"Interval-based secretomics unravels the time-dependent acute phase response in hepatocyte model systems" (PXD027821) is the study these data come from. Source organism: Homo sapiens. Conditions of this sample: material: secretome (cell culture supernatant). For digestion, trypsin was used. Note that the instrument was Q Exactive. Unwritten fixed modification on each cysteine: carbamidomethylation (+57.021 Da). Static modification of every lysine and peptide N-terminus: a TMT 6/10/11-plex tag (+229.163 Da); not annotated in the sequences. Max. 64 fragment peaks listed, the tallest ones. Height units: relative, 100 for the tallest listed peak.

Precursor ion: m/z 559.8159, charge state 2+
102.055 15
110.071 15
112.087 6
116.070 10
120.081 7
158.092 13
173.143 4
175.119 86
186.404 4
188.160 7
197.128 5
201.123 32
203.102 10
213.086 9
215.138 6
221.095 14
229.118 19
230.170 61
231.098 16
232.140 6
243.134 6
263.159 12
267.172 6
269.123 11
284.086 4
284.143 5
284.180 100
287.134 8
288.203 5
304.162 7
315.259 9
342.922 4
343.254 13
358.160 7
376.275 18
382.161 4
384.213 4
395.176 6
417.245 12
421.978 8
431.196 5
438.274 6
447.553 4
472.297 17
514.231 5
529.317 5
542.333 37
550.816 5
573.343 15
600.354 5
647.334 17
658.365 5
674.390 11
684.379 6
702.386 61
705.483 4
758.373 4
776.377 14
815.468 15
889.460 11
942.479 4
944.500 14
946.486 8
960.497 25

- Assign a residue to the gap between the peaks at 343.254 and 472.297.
  Between the peaks lies a gap of 129.043, matching glutamate (E), for which the residue mass is 129.043.

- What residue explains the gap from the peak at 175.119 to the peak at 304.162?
  Between the peaks lies a gap of 129.043, matching glutamate (E), for which the residue mass is 129.043.

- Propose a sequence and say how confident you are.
  1. LETEIER | 0.95
2. LETELER | 0.05

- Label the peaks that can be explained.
  102.055 Imm-E, 112.087 Imm-R-NH3, 158.092 y_1-NH3, 175.119 y_1, 230.170 tag ion, 287.134 y_2-NH3, 304.162 y_2, 315.259 a_1, 343.254 b_1, 417.245 y_3, 472.297 b_2, 573.343 b_3, 647.334 y_5, 674.390 a_4, 684.379 b_4-H2O, 702.386 b_4, 758.373 y_6-H2O, 776.377 y_6, 815.468 b_5

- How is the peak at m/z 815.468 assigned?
  m/z 815.468 is due to b_5, that is, the first 5 residues (LETEI), charge 1+.

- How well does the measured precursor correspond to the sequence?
  Theory gives m/z 559.8164; the error is then -0.8 ppm.